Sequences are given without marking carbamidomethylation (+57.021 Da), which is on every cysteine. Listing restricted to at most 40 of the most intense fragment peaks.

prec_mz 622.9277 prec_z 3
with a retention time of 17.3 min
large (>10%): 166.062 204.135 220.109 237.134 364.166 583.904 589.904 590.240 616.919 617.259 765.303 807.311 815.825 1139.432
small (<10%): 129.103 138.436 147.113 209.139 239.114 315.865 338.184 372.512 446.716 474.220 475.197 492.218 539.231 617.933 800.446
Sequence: VHTGERPYCCDQCGK
Chance of being right: 90%
Modifications: only the fixed ones; Theoretical neutral mass: 1865.7607 Da; Explained intensity: 71%; Bonds covered: 6 of 14; Source protein: GDNF-inducible zinc finger protein 1 (GZF1, Q9H116); Position in protein: 540-554; Neutral mass: 1865.761 Da
Fragment assignments: y1-H2O 129.103 | y1 147.113 | y2 204.135 | a2 209.139 | b2 237.134 | internal-HT 239.114 | b3 338.184 | y3 364.166 | y4-NH3 475.197 | y14³⁺ 589.904 | y14³⁺ M+1 590.240 | precursor-H2O³⁺ 616.919 | precursor-NH3³⁺ 617.259 | y12²⁺ 765.303 | y13-NH3²⁺ 807.311 | y13²⁺ 815.825

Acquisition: Organism of origin: Homo sapiens. Sample conditions: strain: U2OS; extract: His10-SUMO-2 conjugate purification (denaturing). Cleavage enzyme: trypsin. How were the ions fragmented? By HCD.